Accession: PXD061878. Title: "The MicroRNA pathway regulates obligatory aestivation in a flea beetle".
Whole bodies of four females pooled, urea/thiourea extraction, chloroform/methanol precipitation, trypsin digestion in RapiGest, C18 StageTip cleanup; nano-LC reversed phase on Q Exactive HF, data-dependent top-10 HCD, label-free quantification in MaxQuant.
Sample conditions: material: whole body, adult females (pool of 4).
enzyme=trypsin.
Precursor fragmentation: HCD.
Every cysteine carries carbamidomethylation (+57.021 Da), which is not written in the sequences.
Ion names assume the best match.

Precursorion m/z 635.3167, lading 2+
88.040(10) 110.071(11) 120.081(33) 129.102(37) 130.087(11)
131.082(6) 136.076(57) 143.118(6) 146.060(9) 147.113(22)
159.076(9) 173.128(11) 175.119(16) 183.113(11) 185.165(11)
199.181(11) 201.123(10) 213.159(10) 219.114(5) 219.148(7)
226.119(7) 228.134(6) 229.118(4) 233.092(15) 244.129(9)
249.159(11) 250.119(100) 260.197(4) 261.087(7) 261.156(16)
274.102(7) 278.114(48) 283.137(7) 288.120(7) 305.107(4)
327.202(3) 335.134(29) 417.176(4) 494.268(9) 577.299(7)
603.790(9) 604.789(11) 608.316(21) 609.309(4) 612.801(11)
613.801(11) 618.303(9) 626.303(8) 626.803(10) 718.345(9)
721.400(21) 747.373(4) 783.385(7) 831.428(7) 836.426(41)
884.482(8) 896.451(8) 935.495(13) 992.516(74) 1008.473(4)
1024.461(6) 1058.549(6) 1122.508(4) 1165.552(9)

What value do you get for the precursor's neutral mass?
Take the m/z, subtract 1.00728, multiply what remains by 2, and you get 1268.619 Da.

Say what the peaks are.
y1	175.119
y4	494.268
y5	608.316
y6	721.400
y7	836.426
y8	935.495
y9	992.516
b2	278.114
b3	335.134
b2-NH3	261.087
b4-NH3	417.176
a2	250.119
precursor-H2O++	626.303
precursor-NH3++	626.803
int(DI-CO)	201.123
int(IN)	228.134
int(DI)	229.118
Imm-D	88.040
Imm-Y	136.076

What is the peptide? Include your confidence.
NYGVDINGYVR, probability 99%

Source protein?
Nudix hydrolase domain-containing protein (PSYICH_LOCUS15711, A0A9P0DF76), residues 133 to 143.